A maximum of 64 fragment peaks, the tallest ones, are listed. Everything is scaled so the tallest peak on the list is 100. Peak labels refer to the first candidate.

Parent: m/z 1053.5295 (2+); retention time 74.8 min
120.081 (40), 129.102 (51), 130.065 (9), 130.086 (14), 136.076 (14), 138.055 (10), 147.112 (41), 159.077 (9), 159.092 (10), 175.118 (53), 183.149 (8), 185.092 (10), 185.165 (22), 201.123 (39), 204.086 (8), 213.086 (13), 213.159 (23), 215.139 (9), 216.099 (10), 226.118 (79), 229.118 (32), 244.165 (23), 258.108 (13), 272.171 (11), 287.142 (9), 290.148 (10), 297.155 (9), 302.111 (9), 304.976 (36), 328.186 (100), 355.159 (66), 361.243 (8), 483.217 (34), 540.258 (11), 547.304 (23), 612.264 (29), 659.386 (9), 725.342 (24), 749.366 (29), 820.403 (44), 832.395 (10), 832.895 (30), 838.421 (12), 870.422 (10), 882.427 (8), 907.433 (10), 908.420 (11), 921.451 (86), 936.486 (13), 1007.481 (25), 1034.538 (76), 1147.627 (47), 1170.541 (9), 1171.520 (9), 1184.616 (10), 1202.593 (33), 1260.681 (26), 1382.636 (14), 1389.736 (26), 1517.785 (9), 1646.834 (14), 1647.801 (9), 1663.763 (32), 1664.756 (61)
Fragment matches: 147.112 is y1; 361.243 is y3; 547.304 is y5; 749.366 is y7; 820.403 is y8; 921.451 is y9; 1034.538 is y10; 1147.627 is y11; 1260.681 is y12; 1389.736 is y13; 1517.785 is y14; 1646.834 is y15; 936.486 is y17^2; 129.102 is y1-18; 130.086 is y1-17; 355.159 is PQE internal; 483.217 is PQEQ internal; 612.264 is PQEQE internal; 725.342 is PQEQEL internal; 120.081 is imm. F
Proposed sequence: FSPQEQELLLTASDDATIK
Confidence in the match: 0.99
Next best: none close
Chemical formula: C92H148N22O34
Mass error: -4.0 ppm
Explained intensity: 44%
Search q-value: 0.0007
Protein match: F-box/WD repeat-containing protein 5 (Fbxw5, Q9QXW2)
Taxon: Mus musculus
Measured neutral mass: 2105.044 Da

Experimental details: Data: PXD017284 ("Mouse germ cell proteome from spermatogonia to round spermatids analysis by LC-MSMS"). Species of origin: Mus musculus. Experimental condition: material: male germ cells; time: round spermatids; fraction: fraction 1. The proteins were cleaved with trypsin. Acquisition: HCD on Q Exactive HF.